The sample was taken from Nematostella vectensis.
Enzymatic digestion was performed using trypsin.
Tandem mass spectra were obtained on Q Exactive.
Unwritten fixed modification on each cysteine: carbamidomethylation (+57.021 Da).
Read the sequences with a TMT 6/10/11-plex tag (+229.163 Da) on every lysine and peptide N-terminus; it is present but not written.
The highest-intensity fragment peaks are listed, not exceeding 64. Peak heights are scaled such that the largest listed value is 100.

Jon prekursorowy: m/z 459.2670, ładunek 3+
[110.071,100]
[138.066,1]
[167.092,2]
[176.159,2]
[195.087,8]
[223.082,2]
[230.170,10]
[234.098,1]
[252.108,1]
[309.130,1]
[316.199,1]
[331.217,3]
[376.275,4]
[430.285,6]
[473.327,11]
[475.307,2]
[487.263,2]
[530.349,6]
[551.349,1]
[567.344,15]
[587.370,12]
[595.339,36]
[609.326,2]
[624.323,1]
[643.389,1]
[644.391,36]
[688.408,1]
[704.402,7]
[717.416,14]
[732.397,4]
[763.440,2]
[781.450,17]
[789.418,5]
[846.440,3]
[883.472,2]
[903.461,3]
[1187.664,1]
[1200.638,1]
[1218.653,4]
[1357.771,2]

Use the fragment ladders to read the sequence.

The precursor ion at m/z 459.2670 carries charge 3+, so its neutral mass is 1374.779 Da.

Reading the y ions from the C-terminus, with water plus a proton (19.018) as the start:
y1 376.275: +357.257 = K(+229.16)
y2 473.327: +97.052 = P
y3 530.349: +57.022 = G
y4 587.370: +57.021 = G
y5 644.391: +57.021 = G
y6 781.450: +137.059 = H
What is left from the last y ion to MH+: 594.34 = residues not identified by this step

b ladder, read from the N-terminal end, beginning with a proton (1.007):
b? 595.339: +594.332 = residues not identified by this step
b? 732.397: +137.058 = H
b? 789.418: +57.021 = G
b? 846.440: +57.022 = G
b? 903.461: +57.021 = G
Gap from the last b ion to MH+ - H2O: 454.31 = a mass that would fit K(+229.16) + P

Result: <gap 594.332>HGGGPK, incomplete where a mass is shown.

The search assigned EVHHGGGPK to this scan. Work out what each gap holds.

Gap 594.332 -> (+229.16)-EVH (594.333)
Calculated mass 1374.777 Da; observed 1374.779 Da.

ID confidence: secure, 99%
Peak labels:
- H immonium, 110.07
- HG-28 internal, 167.09
- HG internal, 195.09
- intact tag, 230.17
- HGG internal, 252.11
- HGGG internal, 309.13
- a1, 331.22
- y1, 376.28
- a2, 430.29
- y2, 473.33
- y3, 530.35
- a3, 567.34
- y4, 587.37
- b3, 595.34
- y5, 644.39
- a4, 704.40
- b4, 732.40
- y6, 781.45
- b5, 789.42
- b6, 846.44
- b7, 903.46